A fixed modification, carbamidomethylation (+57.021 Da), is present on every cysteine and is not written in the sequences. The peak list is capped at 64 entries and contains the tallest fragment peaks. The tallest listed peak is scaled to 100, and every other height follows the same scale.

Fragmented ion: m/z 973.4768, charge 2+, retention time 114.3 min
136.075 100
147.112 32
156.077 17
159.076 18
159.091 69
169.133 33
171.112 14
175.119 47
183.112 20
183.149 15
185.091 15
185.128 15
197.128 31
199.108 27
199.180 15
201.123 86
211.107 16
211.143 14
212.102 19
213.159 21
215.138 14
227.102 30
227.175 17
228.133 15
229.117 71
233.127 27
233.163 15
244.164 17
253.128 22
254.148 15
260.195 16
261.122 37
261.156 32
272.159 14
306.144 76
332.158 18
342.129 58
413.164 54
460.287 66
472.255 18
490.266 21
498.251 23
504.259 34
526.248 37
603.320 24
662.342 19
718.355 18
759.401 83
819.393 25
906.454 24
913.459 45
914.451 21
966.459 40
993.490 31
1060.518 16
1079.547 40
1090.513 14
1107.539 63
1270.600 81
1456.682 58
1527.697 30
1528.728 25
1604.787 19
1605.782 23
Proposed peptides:
* TGFLAWYNSFPSDATLR: 99%
Chemical formula: C91H128N22O26
Calculated monoisotopic mass: 1944.9370 Da
Share of listed intensity explained: 43%
Cleavages seen: 11 of 16
Marked peaks: 136.08 imm. Y; 159.08 b2; 159.09 imm. W; 175.12 y1; 185.09 PS internal; 185.13 LA internal; 197.13 TL-H2O internal; 215.14 TL internal; 306.14 b3; 332.16 SFP internal; 460.29 y4; 472.26 b5-H2O; 490.27 b5; 662.34 y6; 759.40 y7; 906.45 y8; 993.49 y9; 1090.51 y10-NH3; 1107.54 y10; 1270.60 y11; 1456.68 y12

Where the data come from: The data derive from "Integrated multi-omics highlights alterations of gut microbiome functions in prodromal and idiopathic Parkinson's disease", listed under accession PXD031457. The sample: organism: human gut metagenome; material: feces. The proteins had been digested by trypsin. Acquisition instrument: Q Exactive HF.